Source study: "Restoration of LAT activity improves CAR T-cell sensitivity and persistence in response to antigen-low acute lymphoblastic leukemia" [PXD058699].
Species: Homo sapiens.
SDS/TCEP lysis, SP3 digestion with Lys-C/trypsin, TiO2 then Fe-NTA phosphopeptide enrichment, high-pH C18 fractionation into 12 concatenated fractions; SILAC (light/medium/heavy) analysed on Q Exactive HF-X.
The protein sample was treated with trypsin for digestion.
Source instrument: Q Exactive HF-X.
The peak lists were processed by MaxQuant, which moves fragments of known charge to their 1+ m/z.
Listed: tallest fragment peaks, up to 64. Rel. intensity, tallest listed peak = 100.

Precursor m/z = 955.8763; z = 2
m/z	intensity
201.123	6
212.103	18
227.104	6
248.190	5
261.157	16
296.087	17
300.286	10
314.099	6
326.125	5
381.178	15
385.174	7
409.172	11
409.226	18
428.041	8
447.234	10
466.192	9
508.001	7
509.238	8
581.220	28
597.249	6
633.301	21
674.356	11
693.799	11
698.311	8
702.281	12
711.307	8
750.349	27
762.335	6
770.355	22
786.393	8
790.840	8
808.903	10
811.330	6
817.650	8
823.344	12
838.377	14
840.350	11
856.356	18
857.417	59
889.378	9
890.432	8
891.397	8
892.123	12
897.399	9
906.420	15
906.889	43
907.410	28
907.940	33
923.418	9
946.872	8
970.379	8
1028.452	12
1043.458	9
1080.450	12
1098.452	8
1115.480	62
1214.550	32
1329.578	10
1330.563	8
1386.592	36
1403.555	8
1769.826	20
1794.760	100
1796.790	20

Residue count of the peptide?
The peptide is 16 residues long.

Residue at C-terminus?
K, that is, lysine.

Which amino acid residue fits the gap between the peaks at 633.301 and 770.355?
gap=137.054; residue=histidine (H); residue mass=137.059

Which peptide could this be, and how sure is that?
ES[Phospho]DLGDVSEEHGEWNK, 99%

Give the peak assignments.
{"261.157": "y(2)", "314.099": "b(3)-H3PO4", "447.234": "y(3)", "633.301": "y(5)", "693.799": "y(12) 2+", "698.311": "b(7)-H3PO4", "750.349": "y(13) 2+", "770.355": "y(6)", "906.889": "parent-H3PO4 2+", "946.872": "parent-H2O 2+", "1028.452": "y(8)", "1098.452": "y(9)-NH3", "1115.480": "y(9)", "1214.550": "y(10)", "1329.578": "y(11)", "1330.563": "y(11) isotope", "1386.592": "y(12)"}

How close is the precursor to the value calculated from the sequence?
Since the calculated m/z is 955.8756, the error works out to +0.7 ppm.

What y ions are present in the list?
y2, y3, y5, y6, y8, y9, y10, y11, y12 and y13.

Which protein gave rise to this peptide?
Centrosomal protein of 97 kDa (CEP97, Q8IW35), residues 745 to 760.

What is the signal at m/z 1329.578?
m/z 1329.578 is identified as y(11), representing the last 11 residues (DVSEEHGEWNK), charge 1+.